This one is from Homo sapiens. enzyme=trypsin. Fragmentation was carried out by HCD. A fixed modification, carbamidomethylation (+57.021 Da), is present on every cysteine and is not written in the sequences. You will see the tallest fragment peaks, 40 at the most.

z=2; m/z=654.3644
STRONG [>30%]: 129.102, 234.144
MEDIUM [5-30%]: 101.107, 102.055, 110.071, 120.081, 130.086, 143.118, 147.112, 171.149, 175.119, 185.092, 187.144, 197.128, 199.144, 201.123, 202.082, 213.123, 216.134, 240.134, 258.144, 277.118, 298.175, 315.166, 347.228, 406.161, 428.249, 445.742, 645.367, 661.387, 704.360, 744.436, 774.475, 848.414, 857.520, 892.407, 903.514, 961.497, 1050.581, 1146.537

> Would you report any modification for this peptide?
No, none to report.

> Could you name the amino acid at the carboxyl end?
That is lysine (K).

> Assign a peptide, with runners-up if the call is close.
KEFEISNLISK, 0.99

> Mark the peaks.
101.107: a1
102.055: Imm-E
120.081: Imm-F
129.102: y1-H2O
130.086: y1-NH3
147.112: y1
201.123: IS internal
202.082: SN internal
216.134: y2-H2O
234.144: y2
240.134: b2-H2O
258.144: b2
277.118: EF internal
315.166: b5-H2O++
347.228: y3
406.161: EFE internal
428.249: ISNL internal
661.387: y6
774.475: y7
848.414: b7
903.514: y8
961.497: b8
1050.581: y9

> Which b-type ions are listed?
b2, b7 and b8.

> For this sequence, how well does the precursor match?
Taking 654.3639 as the calculated m/z, the error equals +0.7 ppm.